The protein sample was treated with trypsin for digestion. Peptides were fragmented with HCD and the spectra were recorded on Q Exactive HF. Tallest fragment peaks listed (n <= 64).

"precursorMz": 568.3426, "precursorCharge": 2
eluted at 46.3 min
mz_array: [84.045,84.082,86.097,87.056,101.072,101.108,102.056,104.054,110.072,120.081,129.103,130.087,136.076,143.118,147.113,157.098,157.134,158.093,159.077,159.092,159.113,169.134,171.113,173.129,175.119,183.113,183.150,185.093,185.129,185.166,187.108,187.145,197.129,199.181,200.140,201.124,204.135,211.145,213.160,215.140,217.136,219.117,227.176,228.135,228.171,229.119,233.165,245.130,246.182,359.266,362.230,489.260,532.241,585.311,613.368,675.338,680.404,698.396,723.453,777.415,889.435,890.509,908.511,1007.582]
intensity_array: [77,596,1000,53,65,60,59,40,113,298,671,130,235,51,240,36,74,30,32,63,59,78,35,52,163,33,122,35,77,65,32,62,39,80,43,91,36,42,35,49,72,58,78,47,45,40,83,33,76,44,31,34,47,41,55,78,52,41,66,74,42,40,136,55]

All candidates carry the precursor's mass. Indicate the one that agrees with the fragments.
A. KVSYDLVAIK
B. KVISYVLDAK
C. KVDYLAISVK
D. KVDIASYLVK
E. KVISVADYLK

KVDIASYLVK, listed as D. Matched b and y ion counts: 4 for A, 4 for B, 6 for C, 9 for D and 4 for E.

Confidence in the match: very high, 99%
Ions assigned: 86.097 [imm. L/I], 129.103 [y1-H2O], 84.082 [imm. K-NH3], 147.113 [y1], 136.076 [imm. Y], 908.511 [y8], 130.087 [y1-NH3], 246.182 [y2], 777.415 [b7], 101.108 [a1], 1007.582 [y9], 680.404 [y6], 228.171 [b2], 359.266 [y3], 211.145 [b2-NH3], 890.509 [b8]